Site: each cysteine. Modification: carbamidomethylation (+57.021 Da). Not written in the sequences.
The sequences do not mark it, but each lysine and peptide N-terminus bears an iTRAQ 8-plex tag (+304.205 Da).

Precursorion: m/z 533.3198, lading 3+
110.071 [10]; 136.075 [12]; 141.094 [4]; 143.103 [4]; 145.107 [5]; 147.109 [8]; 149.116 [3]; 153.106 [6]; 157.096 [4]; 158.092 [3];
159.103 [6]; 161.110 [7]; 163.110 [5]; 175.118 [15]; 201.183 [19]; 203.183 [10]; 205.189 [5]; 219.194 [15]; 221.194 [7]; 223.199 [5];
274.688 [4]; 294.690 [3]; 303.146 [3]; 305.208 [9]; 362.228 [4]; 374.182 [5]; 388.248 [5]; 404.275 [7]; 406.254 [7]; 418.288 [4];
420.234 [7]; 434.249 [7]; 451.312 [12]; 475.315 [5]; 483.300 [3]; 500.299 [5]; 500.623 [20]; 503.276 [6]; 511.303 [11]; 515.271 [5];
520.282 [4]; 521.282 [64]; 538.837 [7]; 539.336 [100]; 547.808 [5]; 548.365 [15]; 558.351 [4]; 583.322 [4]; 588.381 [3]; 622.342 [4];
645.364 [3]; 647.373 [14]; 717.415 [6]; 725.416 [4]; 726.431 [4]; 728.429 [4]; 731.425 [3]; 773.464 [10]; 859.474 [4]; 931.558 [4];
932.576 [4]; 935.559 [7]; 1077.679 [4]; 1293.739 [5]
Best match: TDPLYRPK - 98%
Modified residues: only the fixed ones
Elemental formula: C59[13C]14H120N18[15N]2O19
Theoretical neutral mass: 1596.9449 Da
Mass error: -4.6 ppm
Backbone bonds with an ion: 5 of 7
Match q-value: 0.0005
From protein: Uncharacterized protein (PTTT1_LOCUS7365, A0A8J9WZM7)
Residues: 65-72
Protein's organism: Phaeodactylum tricornutum
Observed mass: 1596.938 Da
Stretches of unproven order: P3-L4, Y5-R6
Peak assignments: y6²⁺ (539.336); b2 (521.282); y2 (548.365); y1 (451.312); imm. Y (136.075); whole tag (305.208); b1 (406.254); b2-H2O (503.276); y2²⁺ (274.688); y6 (1077.679); b4 (731.425)

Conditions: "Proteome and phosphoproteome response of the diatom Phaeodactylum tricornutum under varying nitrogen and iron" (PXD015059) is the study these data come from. Derived from Phaeodactylum tricornutum. Sample conditions: material: cells. Proteolysis was carried out with trypsin. Spectra from LTQ Orbitrap Velos.